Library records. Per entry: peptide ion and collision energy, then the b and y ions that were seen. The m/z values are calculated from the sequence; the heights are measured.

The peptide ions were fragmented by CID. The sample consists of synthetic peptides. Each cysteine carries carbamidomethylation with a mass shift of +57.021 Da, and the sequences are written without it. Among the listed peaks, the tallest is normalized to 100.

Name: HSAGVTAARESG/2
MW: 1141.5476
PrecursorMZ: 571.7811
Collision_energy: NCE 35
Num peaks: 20
225.098 45 b_2
296.135 7 b_3
353.157 2 b_4
424.217 5 y_9^2
426.228 7 b_9^2
448.215 6 y_4
452.225 34 b_5
490.749 14 b_10^2
503.252 4 y_11^2
519.252 18 y_5
534.265 11 b_11^2
553.273 55 b_6
590.289 18 y_6
624.310 5 b_7
691.337 59 y_7
695.347 2 b_8
790.405 12 y_8
847.427 62 y_9
918.464 100 y_10
1005.496 60 y_11

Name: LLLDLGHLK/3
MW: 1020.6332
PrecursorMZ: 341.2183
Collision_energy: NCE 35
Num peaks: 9
199.132 22 y_3^2
227.175 16 b_2
284.184 11 y_5^2
398.240 100 y_7^2
454.277 14 y_4
455.286 12 b_4
567.361 3 y_5
568.370 1 b_5
682.388 1 y_6

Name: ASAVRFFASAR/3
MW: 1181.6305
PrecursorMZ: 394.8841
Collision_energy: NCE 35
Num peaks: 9
159.076 5 b_2
333.188 4 y_3
404.225 7 y_4
425.732 2 b_8^2
427.735 6 y_7^2
477.269 12 y_8^2
485.283 1 b_5
512.788 100 y_9^2
556.304 21 y_10^2

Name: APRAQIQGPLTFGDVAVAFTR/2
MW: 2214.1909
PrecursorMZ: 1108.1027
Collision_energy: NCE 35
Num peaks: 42
325.198 1 b_3
423.235 1 y_3
494.272 4 y_4
524.294 2 b_5
592.309 2 y_11^2
593.341 2 y_5
637.378 2 b_6
664.378 3 y_6
697.377 1 y_13^2
726.883 2 b_14^2
763.446 74 y_7
765.437 7 b_7
776.418 1 b_15^2
811.936 2 b_16^2
822.458 4 b_8
861.470 2 b_17^2
878.473 3 y_8
896.989 2 b_18^2
919.511 2 b_9
935.495 6 y_9
1021.047 3 b_20^2
1024.058 31 y_19^2
1032.595 7 b_10
1072.584 6 y_20^2
1082.563 8 y_10
1133.643 3 b_11
1183.611 5 y_11
1280.711 3 b_12
1296.695 2 y_12
1337.732 2 b_13
1393.747 10 y_13
1450.769 23 y_14
1452.759 100 b_14
1551.828 4 b_15
1578.828 6 y_15
1622.865 4 b_16
1691.911 6 y_16
1721.933 7 b_17
1792.970 4 b_18
1819.970 1 y_17
1891.007 8 y_18
1940.039 2 b_19

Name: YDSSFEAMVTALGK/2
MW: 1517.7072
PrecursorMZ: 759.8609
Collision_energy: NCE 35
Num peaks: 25
279.098 14 b_2
317.218 11 y_3
366.130 7 b_3
388.255 19 y_4
453.162 4 b_4
489.303 50 y_5
533.784 4 y_10^2
588.372 45 y_6
600.230 15 b_5
620.816 6 y_12^2
719.412 58 y_7
729.273 19 b_6
790.449 85 y_8
800.310 14 b_7
919.492 100 y_9
931.350 16 b_8
1030.419 23 b_9
1066.560 56 y_10
1131.466 11 b_10
1153.592 25 y_11
1202.503 8 b_11
1240.624 54 y_12
1315.588 24 b_12
1355.651 5 y_13
1372.609 3 b_13